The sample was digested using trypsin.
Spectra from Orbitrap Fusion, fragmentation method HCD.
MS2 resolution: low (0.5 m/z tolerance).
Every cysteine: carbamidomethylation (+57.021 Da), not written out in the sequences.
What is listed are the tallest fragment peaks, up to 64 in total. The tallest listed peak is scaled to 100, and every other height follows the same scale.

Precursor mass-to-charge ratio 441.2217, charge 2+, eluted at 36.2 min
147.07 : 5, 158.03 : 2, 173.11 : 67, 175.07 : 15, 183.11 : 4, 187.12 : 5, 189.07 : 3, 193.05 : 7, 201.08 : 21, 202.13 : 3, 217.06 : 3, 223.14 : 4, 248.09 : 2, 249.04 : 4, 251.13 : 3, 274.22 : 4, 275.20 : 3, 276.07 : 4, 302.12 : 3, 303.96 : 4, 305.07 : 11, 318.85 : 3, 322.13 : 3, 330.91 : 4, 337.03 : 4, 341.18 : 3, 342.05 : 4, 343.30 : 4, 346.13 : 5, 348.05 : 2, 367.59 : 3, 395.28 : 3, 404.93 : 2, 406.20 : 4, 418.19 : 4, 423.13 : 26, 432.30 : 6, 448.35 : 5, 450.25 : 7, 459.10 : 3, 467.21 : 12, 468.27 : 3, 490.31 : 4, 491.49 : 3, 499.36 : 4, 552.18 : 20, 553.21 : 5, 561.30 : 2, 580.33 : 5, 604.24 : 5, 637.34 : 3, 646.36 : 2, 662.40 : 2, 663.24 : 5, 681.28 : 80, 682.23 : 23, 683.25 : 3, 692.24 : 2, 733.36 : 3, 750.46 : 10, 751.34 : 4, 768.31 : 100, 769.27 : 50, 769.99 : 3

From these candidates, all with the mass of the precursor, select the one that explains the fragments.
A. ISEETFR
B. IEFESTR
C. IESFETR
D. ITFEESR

Option: A; peptide: ISEETFR. Compare the matched b and y ions: 9 for A, 3 for B, 5 for C and 3 for D.

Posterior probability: 99%
Labelled peaks: {"y1-NH3": 158.03, "a2": 173.11, "y1": 175.07, "b2-H2O": 183.11, "b2": 201.08, "a3": 302.12, "y2-NH3": 305.07, "y2": 322.13, "y3-NH3": 406.20, "y3": 423.13, "b4": 459.10, "y4": 552.18, "y4 M+1": 553.21, "y5-H2O": 663.24, "y5": 681.28, "y5 M+1": 682.23, "y6": 768.31, "y6 M+1": 769.27}